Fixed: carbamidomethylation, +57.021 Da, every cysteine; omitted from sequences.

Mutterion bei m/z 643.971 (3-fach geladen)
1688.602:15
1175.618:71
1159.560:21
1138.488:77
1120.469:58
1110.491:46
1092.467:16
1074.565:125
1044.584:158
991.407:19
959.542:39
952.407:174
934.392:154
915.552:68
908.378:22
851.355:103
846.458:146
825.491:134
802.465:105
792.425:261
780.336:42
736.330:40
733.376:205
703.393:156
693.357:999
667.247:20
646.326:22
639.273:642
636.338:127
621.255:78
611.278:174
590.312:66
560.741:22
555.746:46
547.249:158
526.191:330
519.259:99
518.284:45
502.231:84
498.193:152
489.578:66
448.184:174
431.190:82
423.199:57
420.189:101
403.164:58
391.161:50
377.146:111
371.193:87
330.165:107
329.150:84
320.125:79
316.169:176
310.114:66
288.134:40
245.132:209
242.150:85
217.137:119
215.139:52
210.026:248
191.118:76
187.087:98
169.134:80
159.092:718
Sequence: DTN[+0.9840]GHLPDTWVGGFDAVK
Certainty: good, 85%
Other candidates: none
Explained intensity: 57%; Observed mass: 1928.891 Da; Order taken from the database: D1-H5, G13-K18
Annotation: 636.338 = y6, 693.357 = y7, 792.425 = y8, 646.326 = y12 2+, 526.191 = b5, 639.273 = b6, 736.330 = b7, 851.355 = b8, 952.407 = b9, 1138.488 = b10, 621.255 = b6-H2O, 934.392 = b9-H2O, 1120.469 = b10-H2O, 560.741 = b10-H2O 2+, 498.193 = a5, 611.278 = a6, 1110.491 = a10, 288.134 = internal TW, 310.114 = internal N[+0.9840]GH, 320.125 = internal GFD, 377.146 = internal GGFD, 391.161 = internal GFDA, 403.164 = internal DTW, 423.199 = internal N[+0.9840]GHL, 502.231 = internal DTWV, 159.092 = W immonium

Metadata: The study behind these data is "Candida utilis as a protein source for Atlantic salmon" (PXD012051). The sample derives from Salmo salar. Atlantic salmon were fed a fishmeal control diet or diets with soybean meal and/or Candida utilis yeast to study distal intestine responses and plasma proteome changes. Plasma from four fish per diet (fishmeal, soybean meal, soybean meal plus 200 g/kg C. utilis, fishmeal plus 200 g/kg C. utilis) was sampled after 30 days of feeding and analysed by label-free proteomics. Conditions of this sample: material: blood plasma. Protease used: trypsin. These spectra were measured on Q Exactive.